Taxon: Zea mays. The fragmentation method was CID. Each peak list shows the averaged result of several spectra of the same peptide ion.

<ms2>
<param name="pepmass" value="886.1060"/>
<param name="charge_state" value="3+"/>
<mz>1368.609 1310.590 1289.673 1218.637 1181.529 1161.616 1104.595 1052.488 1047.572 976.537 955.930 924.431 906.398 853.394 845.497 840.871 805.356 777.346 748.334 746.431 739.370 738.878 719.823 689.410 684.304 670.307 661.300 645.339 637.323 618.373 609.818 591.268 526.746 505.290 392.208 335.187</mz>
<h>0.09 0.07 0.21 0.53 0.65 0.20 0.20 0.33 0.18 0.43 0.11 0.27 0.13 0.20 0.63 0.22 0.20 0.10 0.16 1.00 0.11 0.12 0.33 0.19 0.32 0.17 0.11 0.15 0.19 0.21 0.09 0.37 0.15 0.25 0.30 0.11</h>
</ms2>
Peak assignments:
746.431 y8
1181.529 b11
845.497 y9
1218.637 y14
976.537 y10
591.268 b11^2
719.823 b13^2
1052.488 b10
684.304 b12^2
392.208 y4
924.431 b9
505.290 y5
840.871 b17^2
618.373 y6
1289.673 y15
1161.616 y13
805.356 b16^2
853.394 b8
1104.595 y12
637.323 b6
689.410 y7
1047.572 y11
748.334 b14^2
526.746 b10^2
645.339 y15^2
906.398 b18^2
335.187 y3
955.930 b19^2
609.818 y14^2
Candidate sequences:
1. DAVTHLTDAQEWAGGGAMVGALLGSTK | 99%
Modified residues: none
Monoisotopic mass: 2655.2963 Da